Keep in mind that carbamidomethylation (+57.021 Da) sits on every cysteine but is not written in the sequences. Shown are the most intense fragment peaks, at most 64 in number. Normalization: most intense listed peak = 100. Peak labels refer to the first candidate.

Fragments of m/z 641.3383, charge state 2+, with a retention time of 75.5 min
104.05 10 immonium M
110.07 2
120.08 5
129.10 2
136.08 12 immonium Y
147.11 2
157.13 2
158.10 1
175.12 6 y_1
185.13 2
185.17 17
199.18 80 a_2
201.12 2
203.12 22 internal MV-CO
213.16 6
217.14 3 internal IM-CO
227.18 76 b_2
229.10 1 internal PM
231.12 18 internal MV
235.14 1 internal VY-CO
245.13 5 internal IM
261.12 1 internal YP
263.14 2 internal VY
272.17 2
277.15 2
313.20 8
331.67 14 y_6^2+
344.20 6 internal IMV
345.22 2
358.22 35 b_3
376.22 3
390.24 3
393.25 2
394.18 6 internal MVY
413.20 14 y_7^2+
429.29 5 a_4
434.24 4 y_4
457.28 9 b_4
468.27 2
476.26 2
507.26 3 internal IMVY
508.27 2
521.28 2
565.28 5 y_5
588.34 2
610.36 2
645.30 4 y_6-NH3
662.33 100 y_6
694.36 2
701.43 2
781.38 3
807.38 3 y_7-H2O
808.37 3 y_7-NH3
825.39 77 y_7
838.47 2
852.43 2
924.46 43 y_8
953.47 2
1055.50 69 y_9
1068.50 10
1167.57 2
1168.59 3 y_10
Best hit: LIMVYPMTTGR, probability 99%
Modified residues: none | Chemical formula: C57H96N14O15S2 | Calculated mass: 1280.6621 Da | Share of listed intensity explained: 87% | Bond coverage: 8 of 10 | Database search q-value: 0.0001 | Order not fixed by the main ion series: T8-G10

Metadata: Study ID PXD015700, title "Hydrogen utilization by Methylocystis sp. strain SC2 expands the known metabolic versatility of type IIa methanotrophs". Species: Methylocystis hydrogenophila. Sample conditions: strain: SC2; material: cells. The protein sample was treated with trypsin for digestion. Note that the instrument was Q Exactive.